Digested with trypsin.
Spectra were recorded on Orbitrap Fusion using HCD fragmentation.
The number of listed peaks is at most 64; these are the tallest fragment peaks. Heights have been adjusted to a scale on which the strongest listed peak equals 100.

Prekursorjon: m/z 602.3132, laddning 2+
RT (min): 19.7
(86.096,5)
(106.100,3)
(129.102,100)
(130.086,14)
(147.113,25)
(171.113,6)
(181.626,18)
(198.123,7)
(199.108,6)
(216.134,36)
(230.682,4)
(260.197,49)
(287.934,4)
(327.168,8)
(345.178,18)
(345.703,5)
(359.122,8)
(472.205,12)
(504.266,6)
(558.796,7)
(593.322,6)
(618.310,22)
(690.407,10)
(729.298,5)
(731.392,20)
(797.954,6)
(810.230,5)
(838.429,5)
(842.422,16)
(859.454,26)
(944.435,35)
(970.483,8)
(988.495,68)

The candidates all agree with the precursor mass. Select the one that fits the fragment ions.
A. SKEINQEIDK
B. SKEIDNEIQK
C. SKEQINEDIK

SKEQINEDIK (C). Compare the matched b and y ions: 7 for A, 6 for B and 11 for C.

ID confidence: very high
Identified fragments: 129.102 (y1-H2O); 988.495 (y8); 260.197 (y2); 216.134 (b2); 944.435 (b8); 859.454 (y7); 147.113 (y1); 618.310 (y5); 731.392 (y6); 345.178 (b3); 842.422 (y7-NH3); 130.086 (y1-NH3); 472.205 (int(INED)); 359.122 (int(NED)); 970.483 (y8-H2O); 327.168 (b3-H2O); 558.796 (y9++); 198.123 (b2-H2O); 504.266 (y4); 199.108 (b2-NH3); 86.096 (immonium L/I)